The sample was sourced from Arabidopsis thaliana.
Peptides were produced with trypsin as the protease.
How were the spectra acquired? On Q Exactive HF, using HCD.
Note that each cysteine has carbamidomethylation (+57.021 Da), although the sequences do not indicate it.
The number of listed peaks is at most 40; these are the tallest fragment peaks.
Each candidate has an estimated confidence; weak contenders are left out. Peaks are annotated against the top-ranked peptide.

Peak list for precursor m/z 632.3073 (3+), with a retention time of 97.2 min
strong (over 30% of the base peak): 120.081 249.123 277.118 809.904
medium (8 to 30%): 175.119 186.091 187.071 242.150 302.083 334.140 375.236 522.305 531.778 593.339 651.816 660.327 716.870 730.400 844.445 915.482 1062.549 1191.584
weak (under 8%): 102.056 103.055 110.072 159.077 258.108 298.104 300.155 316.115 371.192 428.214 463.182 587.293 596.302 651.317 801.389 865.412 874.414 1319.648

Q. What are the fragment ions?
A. 175.119 y1 | 375.236 y3 | 522.305 y4 | 593.339 y5 | 730.400 y6 | 844.445 y7 | 915.482 y8 | 1062.549 y9 | 531.778 y9 2+ | 1191.584 y10 | 596.302 y10 2+ | 1319.648 y11 | 660.327 y11 2+ | 716.870 y12 2+ | 809.904 y14 2+ | 277.118 b2 | 334.140 b3 | 463.182 b4 | 587.293 y10-H2O 2+ | 651.317 y11-H2O 2+ | 651.816 y11-NH3 2+ | 801.389 y14-NH3 2+ | 865.412 y15-H2O 2+ | 249.123 a2 | 159.077 internal-EG-CO | 187.071 internal-EG | 242.150 internal-LQ | 258.108 internal-QE | 298.104 internal-EGE-H2O | 300.155 internal-GEL | 316.115 internal-EGE | 371.192 internal-ELQ | 428.214 internal-GELQ | 102.056 E immonium | 110.072 H immonium | 120.081 F immonium

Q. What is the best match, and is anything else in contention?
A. FEGELQEFANHAFSLR
Certainty: almost certain

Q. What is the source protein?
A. Protein FAM91A1 (C24_LOCUS3421, A0A5S9WLU8), residues 472 to 487; number of other genes with the same peptide: 5.

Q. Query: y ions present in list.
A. y1, y3, y4, y5, y6, y7, y8, y9, y10, y11, y12 and y14.

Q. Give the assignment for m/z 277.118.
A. Peak at m/z 277.118, assigned b2: the first 2 residues (FE), charge 1+.

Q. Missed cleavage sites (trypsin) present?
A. None.